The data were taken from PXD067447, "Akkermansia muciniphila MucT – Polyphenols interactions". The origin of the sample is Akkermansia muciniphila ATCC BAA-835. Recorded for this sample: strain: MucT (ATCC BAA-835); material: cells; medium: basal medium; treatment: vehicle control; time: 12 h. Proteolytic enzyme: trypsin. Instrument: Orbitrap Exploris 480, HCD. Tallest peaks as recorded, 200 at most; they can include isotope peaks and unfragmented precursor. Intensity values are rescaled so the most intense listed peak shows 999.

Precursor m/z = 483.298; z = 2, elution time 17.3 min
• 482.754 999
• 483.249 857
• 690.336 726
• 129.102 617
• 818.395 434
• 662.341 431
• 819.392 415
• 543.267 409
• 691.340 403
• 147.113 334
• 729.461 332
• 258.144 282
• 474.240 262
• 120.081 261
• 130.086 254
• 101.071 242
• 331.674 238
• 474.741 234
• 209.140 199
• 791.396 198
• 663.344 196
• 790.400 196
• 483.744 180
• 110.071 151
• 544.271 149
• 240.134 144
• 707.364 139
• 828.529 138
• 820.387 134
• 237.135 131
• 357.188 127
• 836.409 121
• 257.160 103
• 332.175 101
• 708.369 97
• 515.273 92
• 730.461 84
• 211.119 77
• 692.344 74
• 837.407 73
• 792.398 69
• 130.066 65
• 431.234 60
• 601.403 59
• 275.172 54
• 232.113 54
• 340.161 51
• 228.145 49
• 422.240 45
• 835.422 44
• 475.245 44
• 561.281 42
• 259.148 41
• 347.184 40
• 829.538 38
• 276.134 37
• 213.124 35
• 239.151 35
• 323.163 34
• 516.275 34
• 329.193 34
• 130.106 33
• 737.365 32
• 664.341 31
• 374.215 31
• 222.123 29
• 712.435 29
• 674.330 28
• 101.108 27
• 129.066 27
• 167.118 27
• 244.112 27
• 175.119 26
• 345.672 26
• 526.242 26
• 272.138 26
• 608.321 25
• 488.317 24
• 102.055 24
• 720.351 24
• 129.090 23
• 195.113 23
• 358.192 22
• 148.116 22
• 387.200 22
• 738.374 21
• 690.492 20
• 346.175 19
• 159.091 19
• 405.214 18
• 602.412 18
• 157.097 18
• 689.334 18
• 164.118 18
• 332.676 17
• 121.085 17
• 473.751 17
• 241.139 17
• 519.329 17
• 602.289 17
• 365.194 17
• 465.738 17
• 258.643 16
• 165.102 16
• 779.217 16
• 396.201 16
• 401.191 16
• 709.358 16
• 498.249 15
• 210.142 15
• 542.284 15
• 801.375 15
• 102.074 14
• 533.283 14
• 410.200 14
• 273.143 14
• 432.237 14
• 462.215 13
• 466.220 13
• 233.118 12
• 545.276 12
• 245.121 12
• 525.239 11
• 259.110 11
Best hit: HVQILISR 0.90
Modifications: none; Elemental formula: C43H76N14O11; Cleavages seen: 5 of 7; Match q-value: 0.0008; Taxon: Akkermansia muciniphila; Observed mass: 964.581 Da; Order not shown by the fragments: L5-S7
Peak assignments: 101.071 (imm Q); 102.074 (imm Q 13C); 110.071 (imm H); 175.119 (y1); 209.140 (a2); 210.142 (a2 13C); 237.135 (b2); 245.121 (y2-17); 347.184 (b3-18); 365.194 (b3); 488.317 (y4); 601.403 (y5); 602.412 (y5 13C); 712.435 (y6-17); 729.461 (y6); 730.461 (y6 13C); 828.529 (y7); 829.538 (y7 13C)
Probably mixed in: AREWFQK, charge 2, m/z 482.75; its peaks: 147.113 (y1); 228.145 (b2); 275.172 (y2); 357.188 (b3); 422.240 (y3); 543.267 (b4); 608.321 (y4); 690.336 (b5); 737.365 (y5); 818.395 (b6)